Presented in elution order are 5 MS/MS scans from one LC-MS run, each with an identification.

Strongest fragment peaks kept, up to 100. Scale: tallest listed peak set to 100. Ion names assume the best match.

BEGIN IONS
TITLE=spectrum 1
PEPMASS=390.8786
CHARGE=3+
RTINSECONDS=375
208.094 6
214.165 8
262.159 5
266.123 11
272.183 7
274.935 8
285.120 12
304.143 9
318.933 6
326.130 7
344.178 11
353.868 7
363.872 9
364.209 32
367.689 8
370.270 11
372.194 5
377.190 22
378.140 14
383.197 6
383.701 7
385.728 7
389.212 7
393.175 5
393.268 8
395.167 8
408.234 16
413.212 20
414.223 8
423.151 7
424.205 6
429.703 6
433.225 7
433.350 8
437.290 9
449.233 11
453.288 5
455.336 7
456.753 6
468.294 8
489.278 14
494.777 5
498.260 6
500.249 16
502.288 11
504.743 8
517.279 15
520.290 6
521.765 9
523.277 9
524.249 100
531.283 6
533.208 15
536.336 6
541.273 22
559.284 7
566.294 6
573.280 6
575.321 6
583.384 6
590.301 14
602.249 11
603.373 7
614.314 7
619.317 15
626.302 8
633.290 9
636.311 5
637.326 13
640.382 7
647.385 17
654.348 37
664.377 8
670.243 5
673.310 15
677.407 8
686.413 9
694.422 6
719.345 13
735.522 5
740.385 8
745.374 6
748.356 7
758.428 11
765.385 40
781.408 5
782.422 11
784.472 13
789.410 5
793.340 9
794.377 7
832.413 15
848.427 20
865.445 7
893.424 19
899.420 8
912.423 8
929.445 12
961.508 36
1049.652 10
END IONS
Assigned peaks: 372.19: b3-NH3, 383.20: y6-NH3++, 395.17: QHE internal, 413.21: y3, 500.25: b4-NH3, 517.28: b4, 521.77: y8++, 524.25: y4-NH3, 541.27: y4, 637.33: y5-NH3, 654.35: y5, 694.42: b6-CH4SO, 758.43: b6, 765.39: y6-NH3, 782.42: y6, 865.45: y7-CH4SO, 912.42: y7-NH3, 929.45: y7
Top hit: KLM[+15.9949]QLQHEK (confidence 99%)
Error: -7.4 ppm; Protein match: Coiled-coil domain-containing protein 6 (CCDC6, Q16204); Position in protein: 148-156; Order not shown by the fragments: H7-K9

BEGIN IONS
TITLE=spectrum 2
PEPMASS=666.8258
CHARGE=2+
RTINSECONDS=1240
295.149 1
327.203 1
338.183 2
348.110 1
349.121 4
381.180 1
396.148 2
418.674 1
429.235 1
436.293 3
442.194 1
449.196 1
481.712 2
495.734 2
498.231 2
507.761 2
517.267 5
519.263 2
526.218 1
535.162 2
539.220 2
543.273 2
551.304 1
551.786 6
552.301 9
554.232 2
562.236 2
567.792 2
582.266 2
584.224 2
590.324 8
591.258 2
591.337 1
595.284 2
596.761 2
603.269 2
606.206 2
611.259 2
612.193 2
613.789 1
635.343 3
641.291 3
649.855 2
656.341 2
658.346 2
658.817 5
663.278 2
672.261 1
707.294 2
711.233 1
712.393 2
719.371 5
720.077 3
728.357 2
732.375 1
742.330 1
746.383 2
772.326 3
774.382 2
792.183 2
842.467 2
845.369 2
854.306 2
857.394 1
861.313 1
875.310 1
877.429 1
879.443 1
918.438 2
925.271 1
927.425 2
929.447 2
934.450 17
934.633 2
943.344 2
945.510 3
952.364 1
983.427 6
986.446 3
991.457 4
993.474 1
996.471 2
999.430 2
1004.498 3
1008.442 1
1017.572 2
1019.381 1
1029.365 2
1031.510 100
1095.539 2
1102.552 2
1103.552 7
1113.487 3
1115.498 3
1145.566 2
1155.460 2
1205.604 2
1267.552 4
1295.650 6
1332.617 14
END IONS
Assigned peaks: 381.18: b4-H2O, 442.19: PGGTE internal, 543.27: y11-NH3++, 551.79: y11++, 590.32: y5, 719.37: y6, 877.43: y8, 934.45: y9, 1031.51: y10, 1102.55: y11
Top hit: ETAPGGTESQSLR (confidence 99%)
Error: +4.0 ppm; Protein match: Rho GTPase-activating protein 18 (ARHGAP18, Q8N392); Position in protein: 183-195; Order not shown by the fragments: E1-T2, G6-T7, S9-R13

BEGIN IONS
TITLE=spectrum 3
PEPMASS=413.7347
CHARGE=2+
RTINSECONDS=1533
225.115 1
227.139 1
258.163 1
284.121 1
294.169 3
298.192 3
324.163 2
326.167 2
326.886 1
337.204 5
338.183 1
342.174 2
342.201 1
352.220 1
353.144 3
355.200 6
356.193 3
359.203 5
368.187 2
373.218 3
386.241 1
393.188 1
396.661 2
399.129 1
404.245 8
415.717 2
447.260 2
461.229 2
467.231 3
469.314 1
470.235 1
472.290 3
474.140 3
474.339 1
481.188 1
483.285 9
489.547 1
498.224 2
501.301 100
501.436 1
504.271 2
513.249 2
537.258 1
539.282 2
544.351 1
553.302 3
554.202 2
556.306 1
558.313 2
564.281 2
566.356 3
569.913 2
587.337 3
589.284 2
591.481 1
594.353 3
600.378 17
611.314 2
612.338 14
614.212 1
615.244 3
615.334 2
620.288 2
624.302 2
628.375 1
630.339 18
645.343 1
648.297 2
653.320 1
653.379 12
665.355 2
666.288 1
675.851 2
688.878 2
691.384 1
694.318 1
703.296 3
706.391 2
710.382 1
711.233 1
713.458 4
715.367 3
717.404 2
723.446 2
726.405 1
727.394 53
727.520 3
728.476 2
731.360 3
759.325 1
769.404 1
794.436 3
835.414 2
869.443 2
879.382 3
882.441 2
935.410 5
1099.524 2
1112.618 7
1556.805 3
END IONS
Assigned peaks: 284.12: EPG internal, 326.17: b3, 355.20: y7-H2O++, 386.24: y4-H2O, 404.25: y4, 483.29: y5-H2O, 501.30: y5, 612.34: y6-H2O, 630.34: y6, 727.39: y7
Top hit: VPEPGSIK (confidence 99%)
Error: -5.8 ppm; Protein match: Small proline-rich protein 3 (SPRR3, Q9UBC9); Position in protein: 109-116; Order not shown by the fragments: G5-K8

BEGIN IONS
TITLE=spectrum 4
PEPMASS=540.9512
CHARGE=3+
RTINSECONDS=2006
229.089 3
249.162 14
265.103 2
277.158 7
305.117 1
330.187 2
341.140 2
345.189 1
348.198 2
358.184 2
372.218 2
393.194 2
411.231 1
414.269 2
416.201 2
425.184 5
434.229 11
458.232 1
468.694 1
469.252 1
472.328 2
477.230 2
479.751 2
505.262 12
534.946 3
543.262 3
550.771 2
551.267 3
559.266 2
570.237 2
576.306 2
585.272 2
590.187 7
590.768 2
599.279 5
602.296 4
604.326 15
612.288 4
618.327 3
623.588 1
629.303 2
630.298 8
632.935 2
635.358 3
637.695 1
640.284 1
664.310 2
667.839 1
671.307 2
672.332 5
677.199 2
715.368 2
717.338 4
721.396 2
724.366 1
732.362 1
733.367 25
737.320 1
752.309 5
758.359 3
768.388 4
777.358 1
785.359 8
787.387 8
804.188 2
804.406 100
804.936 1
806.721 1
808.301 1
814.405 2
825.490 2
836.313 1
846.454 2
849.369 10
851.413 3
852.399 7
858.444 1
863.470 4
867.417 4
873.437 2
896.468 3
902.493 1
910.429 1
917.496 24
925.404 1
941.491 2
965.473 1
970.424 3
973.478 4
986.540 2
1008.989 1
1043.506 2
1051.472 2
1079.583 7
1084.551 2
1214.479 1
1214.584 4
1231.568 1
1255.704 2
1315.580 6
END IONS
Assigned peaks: 330.19: a3, 358.18: b3, 534.95: p-H2O+++, 543.26: b5, 550.77: b10++, 599.28: b11-NH3++, 612.29: b6-H2O, 618.33: y5-NH3, 630.30: b6, 635.36: y5, 672.33: b12-H2O++, 724.37: y13-NH3++, 863.47: y7, 1214.58: b11
Top hit: RSNQGSKDLNNFIK (confidence 90%)
Error: -3.8 ppm; Protein match: Sciellin (SCEL, O95171); Position in protein: 402-415; Order not shown by the fragments: R1-N3, Q4-G5, D8-L9, F12-K14
Probably mixed in: YLAEVATGEK, charge 2, m/z 540.78; its peaks: 505.26: y5, 576.31: b5, 804.41: y8, 917.50: y9

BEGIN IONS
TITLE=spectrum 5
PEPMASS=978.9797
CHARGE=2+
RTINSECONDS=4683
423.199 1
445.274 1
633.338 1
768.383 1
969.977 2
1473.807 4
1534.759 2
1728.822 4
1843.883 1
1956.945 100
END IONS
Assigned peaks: 423.20: b4, 445.27: y4, 633.34: b6, 969.98: p-H2O++, 1534.76: y13, 1728.82: y15, 1843.88: y16, 1956.95: p
Top hit: LDGHPITEDEYLENALK (confidence 90%)
Error: -1.4 ppm; Protein match: Guanylate-binding protein 7 (GBP7, Q8N8V2); Position in protein: 189-205; Order not shown by the fragments: G3-H4, P5-I6, T7-E13, N14-K17

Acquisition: Taxon: Homo sapiens. Conditions of this sample: material: esophageal biopsy. The protease here was trypsin. Analysis was carried out on timsTOF Pro 2.